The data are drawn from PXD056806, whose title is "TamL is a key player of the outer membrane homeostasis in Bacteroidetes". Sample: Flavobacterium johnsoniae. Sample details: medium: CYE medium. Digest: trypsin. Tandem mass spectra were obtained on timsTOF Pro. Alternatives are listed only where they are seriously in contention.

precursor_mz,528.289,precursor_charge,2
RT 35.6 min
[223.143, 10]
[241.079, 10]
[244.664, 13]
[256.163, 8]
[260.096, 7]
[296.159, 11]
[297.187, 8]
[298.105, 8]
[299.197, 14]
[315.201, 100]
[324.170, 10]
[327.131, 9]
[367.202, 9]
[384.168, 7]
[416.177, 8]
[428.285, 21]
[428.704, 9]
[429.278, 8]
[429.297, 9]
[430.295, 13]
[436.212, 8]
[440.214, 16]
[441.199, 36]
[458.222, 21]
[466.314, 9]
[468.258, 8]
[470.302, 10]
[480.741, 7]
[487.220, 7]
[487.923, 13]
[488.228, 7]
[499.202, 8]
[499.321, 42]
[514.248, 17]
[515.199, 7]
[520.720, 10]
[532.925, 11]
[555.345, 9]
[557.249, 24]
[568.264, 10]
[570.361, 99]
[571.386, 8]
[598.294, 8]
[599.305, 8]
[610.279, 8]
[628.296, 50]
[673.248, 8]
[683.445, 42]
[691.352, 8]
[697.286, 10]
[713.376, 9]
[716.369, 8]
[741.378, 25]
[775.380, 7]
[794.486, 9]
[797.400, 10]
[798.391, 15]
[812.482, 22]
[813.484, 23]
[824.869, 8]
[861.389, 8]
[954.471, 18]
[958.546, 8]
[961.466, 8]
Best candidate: GGEELAAIPAK
ID confidence: 0.99
Next best: none
Modifications: none
Protein match: Efflux transporter, RND family, MFP subunit (Fjoh_4294, A5FBX5)
Residues: 290-300
Organism: Flavobacterium johnsoniae
Stretches of unproven order: G1-E3, P9-K11
Fragment annotation:
[223.143, 10] = n/a
[241.079, 10] = n/a
[244.664, 13] = n/a
[256.163, 8] = int(LAA)
[260.096, 7] = n/a
[296.159, 11] = n/a
[297.187, 8] = n/a
[298.105, 8] = n/a
[299.197, 14] = n/a
[315.201, 100] = y3
[324.170, 10] = n/a
[327.131, 9] = n/a
[367.202, 9] = n/a
[384.168, 7] = n/a
[416.177, 8] = n/a
[428.285, 21] = y4
[428.704, 9] = n/a
[429.278, 8] = n/a
[429.297, 9] = n/a
[430.295, 13] = n/a
[436.212, 8] = n/a
[440.214, 16] = n/a
[441.199, 36] = n/a
[458.222, 21] = n/a
[466.314, 9] = n/a
[468.258, 8] = n/a
[470.302, 10] = n/a
[480.741, 7] = n/a
[487.220, 7] = n/a
[487.923, 13] = n/a
[488.228, 7] = n/a
[499.202, 8] = n/a
[499.321, 42] = y5
[514.248, 17] = n/a
[515.199, 7] = n/a
[520.720, 10] = n/a
[532.925, 11] = n/a
[555.345, 9] = n/a
[557.249, 24] = b6
[568.264, 10] = n/a
[570.361, 99] = y6
[571.386, 8] = n/a
[598.294, 8] = n/a
[599.305, 8] = n/a
[610.279, 8] = b7-H2O
[628.296, 50] = b7
[673.248, 8] = n/a
[683.445, 42] = y7
[691.352, 8] = n/a
[697.286, 10] = n/a
[713.376, 9] = a8
[716.369, 8] = n/a
[741.378, 25] = b8
[775.380, 7] = n/a
[794.486, 9] = y8-H2O
[797.400, 10] = n/a
[798.391, 15] = n/a
[812.482, 22] = y8
[813.484, 23] = y8 isotope
[824.869, 8] = n/a
[861.389, 8] = n/a
[954.471, 18] = n/a
[958.546, 8] = n/a
[961.466, 8] = n/a